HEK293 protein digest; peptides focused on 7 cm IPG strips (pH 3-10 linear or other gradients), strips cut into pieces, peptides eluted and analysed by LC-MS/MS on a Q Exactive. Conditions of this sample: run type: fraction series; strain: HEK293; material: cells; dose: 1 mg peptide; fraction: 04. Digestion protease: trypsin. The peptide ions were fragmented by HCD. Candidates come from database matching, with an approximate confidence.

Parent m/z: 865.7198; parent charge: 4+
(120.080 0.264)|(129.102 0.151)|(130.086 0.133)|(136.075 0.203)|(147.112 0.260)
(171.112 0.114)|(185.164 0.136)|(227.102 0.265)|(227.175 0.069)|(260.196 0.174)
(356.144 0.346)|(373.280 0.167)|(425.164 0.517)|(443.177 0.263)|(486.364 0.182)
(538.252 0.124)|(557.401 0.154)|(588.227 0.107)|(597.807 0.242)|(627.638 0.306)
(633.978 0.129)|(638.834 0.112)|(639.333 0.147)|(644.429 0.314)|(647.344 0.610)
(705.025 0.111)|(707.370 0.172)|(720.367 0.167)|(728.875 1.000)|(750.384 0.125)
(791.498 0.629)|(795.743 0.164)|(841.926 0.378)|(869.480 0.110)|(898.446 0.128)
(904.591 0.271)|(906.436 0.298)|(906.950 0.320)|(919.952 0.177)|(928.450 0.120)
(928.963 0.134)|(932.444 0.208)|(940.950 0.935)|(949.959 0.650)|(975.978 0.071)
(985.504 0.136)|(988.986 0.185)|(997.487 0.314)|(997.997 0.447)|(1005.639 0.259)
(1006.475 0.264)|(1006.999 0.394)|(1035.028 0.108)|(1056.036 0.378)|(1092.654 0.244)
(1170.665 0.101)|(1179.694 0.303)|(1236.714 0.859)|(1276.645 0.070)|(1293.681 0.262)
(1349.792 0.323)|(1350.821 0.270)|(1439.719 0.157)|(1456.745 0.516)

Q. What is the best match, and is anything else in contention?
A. [+43.0058]-HHYLRPSLFVYPEESLVIGSSTLFSALLIK
Est. probability: 0.99
Competing matches: none in contention

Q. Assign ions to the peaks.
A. [(728.88, "b11^2+"), (940.95, "b15-H2O^2+"), (1236.71, "y12"), (949.96, "b15^2+"), (791.50, "y7"), (647.34, "b10^2+"), (1456.75, "b11"), (998.00, "b16-NH3^2+"), (841.93, "b13^2+"), (1056.04, "b17^2+"), (356.14, "internal-PEE"), (1349.79, "y13"), (644.43, "y6"), (997.49, "b16-H2O^2+"), (1179.69, "y11"), (906.44, "b14^2+"), (904.59, "y8"), (227.10, "internal-PE"), (120.08, "Imm-F"), (443.18, "internal-PEES"), (1293.68, "b10"), (147.11, "y1"), (1005.64, "y9"), (1092.65, "y10"), (597.81, "b9^2+"), (136.08, "Imm-Y"), (486.36, "y4"), (260.20, "y2"), (707.37, "internal-PSLFVY"), (373.28, "y3"), (720.37, "b11-NH3^2+"), (1439.72, "b11-NH3"), (557.40, "y5"), (129.10, "y1-H2O"), (639.33, "b10-NH3^2+ iso1"), (130.09, "y1-NH3"), (750.38, "b5"), (171.11, "internal-IG"), (638.83, "b10-NH3^2+"), (1276.65, "b10-NH3"), (227.18, "internal-LL")]

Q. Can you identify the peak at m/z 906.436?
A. m/z 906.436, ion b14^2+, the first 14 residues (HHYLRPSLFVYPEE), charge 2+.

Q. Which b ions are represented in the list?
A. b5, b9, b10, b11, b13, b14, b15 and b17.

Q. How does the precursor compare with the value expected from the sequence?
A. The calculated m/z equals 865.7223; accordingly, the error equals -2.9 ppm.

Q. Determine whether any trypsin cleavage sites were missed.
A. No missed sites.